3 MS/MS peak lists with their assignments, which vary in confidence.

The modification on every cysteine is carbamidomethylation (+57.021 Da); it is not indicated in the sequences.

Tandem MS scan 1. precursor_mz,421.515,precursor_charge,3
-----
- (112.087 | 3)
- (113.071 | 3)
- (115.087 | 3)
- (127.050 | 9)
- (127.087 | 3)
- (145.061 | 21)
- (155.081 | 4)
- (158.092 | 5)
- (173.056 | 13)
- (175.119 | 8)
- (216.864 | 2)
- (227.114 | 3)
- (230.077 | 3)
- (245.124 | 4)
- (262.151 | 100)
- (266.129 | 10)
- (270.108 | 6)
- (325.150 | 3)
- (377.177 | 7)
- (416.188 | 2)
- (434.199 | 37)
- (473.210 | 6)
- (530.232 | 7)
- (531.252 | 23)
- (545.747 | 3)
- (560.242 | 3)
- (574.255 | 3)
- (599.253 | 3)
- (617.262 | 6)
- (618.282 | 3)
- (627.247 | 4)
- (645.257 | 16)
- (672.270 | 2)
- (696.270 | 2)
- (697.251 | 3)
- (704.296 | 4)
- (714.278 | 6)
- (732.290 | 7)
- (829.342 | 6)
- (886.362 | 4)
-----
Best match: DGGSRGDSPGDSR
How sure: 0.99
Chemical formula: C46H75N19O23; Share of listed intensity explained: 90%; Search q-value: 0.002; Precursor neutral mass: 1261.523 Da
Assignments: 262.151: y2 | 434.199: y4 | 531.252: y5 | 145.061: a2 | 645.257: b7 | 173.056: b2 | 266.129: y5++ | 175.119: y1 | 377.177: y3 | 732.290: b8 | 530.232: b6 | 270.108: internal-PGD | 714.278: b8-H2O | 473.210: b5 | 617.262: a7 | 829.342: b9 | 158.092: y1-NH3 | 886.362: b10 | 155.081: internal-PG | 627.247: b7-H2O | 245.124: y2-NH3 | 704.296: a8 | 618.282: y6 | 112.087: immonium R-NH3 | 545.747: y11++ | 230.077: b3 | 127.087: internal-PG-CO | 574.255: y12++ | 416.188: y4-H2O

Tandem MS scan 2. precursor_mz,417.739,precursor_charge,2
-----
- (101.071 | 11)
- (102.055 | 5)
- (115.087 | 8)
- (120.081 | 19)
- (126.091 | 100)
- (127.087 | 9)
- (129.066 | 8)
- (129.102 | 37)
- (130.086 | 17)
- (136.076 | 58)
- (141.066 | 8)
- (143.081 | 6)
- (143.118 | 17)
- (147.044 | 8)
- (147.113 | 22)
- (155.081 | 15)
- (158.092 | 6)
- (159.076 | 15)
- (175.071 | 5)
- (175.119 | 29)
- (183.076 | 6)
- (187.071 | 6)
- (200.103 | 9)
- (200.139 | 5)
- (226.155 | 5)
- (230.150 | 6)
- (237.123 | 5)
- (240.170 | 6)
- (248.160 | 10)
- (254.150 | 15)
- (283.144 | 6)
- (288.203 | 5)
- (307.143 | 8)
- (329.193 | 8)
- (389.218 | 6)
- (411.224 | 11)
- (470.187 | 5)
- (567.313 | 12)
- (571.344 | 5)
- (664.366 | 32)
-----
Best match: GIPGVYTK
How sure: 0.99
Chemical formula: C39H63N9O11; Share of listed intensity explained: 42%; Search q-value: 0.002; Precursor neutral mass: 833.463 Da
Assignments: 136.076: immonium Y | 129.102: y1-H2O | 664.366: y6 | 147.113: y1 | 143.118: a2 | 130.086: y1-NH3 | 254.150: internal-PGV | 567.313: y5 | 411.224: y3 | 248.160: y2 | 240.170: a3 | 230.150: y2-H2O

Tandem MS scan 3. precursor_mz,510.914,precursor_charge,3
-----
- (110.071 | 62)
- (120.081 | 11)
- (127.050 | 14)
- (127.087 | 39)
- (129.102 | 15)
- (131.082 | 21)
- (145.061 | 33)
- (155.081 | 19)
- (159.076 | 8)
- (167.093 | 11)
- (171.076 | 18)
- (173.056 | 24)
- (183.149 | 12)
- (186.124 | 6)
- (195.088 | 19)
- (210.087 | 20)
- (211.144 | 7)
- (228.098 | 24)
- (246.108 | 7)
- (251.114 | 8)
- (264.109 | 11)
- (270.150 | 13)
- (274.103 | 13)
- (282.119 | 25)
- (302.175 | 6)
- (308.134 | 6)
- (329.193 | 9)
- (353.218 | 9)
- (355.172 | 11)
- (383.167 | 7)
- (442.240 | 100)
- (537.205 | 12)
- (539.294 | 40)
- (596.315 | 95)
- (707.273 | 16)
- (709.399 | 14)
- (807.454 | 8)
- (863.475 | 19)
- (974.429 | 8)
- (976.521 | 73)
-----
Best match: no reliable match
Precursor neutral mass: 1529.720 Da

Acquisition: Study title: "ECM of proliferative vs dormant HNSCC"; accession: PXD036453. The study covers Homo sapiens and Mus musculus. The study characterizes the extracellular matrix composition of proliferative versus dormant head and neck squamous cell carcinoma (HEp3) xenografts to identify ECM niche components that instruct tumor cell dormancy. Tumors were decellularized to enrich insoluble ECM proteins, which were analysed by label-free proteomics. Sample conditions: strain: HEp3; material: tumor xenograft; health: head and neck squamous cell carcinoma; tumor state: proliferative; extract: decellularized ECM-enriched insoluble fraction. The sample was digested using trypsin. The instrument was LTQ Orbitrap Velos.